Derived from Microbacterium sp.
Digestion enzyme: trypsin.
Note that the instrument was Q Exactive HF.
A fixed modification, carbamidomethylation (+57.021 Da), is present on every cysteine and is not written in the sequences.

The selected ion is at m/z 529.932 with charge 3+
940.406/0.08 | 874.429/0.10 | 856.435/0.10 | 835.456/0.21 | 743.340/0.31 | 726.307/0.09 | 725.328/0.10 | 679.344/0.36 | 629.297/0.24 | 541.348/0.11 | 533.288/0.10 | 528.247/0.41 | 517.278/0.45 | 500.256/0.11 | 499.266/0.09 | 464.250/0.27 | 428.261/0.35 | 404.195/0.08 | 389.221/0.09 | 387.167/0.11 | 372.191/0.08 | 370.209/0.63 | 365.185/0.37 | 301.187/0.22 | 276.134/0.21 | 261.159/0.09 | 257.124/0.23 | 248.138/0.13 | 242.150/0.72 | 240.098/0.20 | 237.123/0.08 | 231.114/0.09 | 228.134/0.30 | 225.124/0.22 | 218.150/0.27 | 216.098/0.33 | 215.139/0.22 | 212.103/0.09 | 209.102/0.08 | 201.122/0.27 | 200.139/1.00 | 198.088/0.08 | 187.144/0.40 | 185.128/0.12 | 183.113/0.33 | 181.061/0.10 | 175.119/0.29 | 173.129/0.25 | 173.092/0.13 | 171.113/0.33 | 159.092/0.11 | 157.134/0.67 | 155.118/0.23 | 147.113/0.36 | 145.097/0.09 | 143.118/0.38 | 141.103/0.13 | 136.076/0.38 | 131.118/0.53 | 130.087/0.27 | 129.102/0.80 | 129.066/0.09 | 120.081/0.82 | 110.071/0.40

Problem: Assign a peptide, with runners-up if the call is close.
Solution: IQQFLSQNTYM(ox)AK [99%]

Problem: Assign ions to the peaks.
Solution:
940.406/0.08 ? | 874.429/0.10 ? | 856.435/0.10 ? | 835.456/0.21 ? | 743.340/0.31 y6 | 726.307/0.09 y6-NH3 | 725.328/0.10 y6-H2O | 679.344/0.36 y6-CH4SO | 629.297/0.24 y5 | 541.348/0.11 ? | 533.288/0.10 ? | 528.247/0.41 y4 | 517.278/0.45 b4 | 500.256/0.11 b4-NH3 | 499.266/0.09 b4-H2O | 464.250/0.27 y4-CH4SO | 428.261/0.35 ? | 404.195/0.08 internal-QQF | 389.221/0.09 internal-QFL | 387.167/0.11 ? | 372.191/0.08 ? | 370.209/0.63 b3 | 365.185/0.37 y3 | 301.187/0.22 y3-CH4SO | 276.134/0.21 ? | 261.159/0.09 ? | 257.124/0.23 ? | 248.138/0.13 ? | 242.150/0.72 b2 | 240.098/0.20 ? | 237.123/0.08 ? | 231.114/0.09 ? | 228.134/0.30 ? | 225.124/0.22 b2-NH3 | 218.150/0.27 y2 | 216.098/0.33 ? | 215.139/0.22 ? | 212.103/0.09 ? | 209.102/0.08 ? | 201.122/0.27 y2-NH3 | 200.139/1.00 y2-H2O | 198.088/0.08 ? | 187.144/0.40 ? | 185.128/0.12 ? | 183.113/0.33 ? | 181.061/0.10 ? | 175.119/0.29 ? | 173.129/0.25 ? | 173.092/0.13 ? | 171.113/0.33 ? | 159.092/0.11 ? | 157.134/0.67 ? | 155.118/0.23 ? | 147.113/0.36 y1 | 145.097/0.09 ? | 143.118/0.38 ? | 141.103/0.13 ? | 136.076/0.38 immonium Y | 131.118/0.53 ? | 130.087/0.27 y1-NH3 | 129.102/0.80 y1-H2O | 129.066/0.09 ? | 120.081/0.82 immonium F | 110.071/0.40 ?

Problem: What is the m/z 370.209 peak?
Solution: Identity of m/z 370.209: b3 - the first 3 residues (IQQ), charge 1+.

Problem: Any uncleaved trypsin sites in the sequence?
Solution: Missed sites: 0.

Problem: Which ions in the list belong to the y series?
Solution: y1, y2, y3, y4, y5 and y6.

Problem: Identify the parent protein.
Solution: ATP synthase subunit beta (atpD, A0A4Y3QHD2, Microbacterium testaceum), residues 414 to 426; the same sequence is also encoded elsewhere (other genes: 1).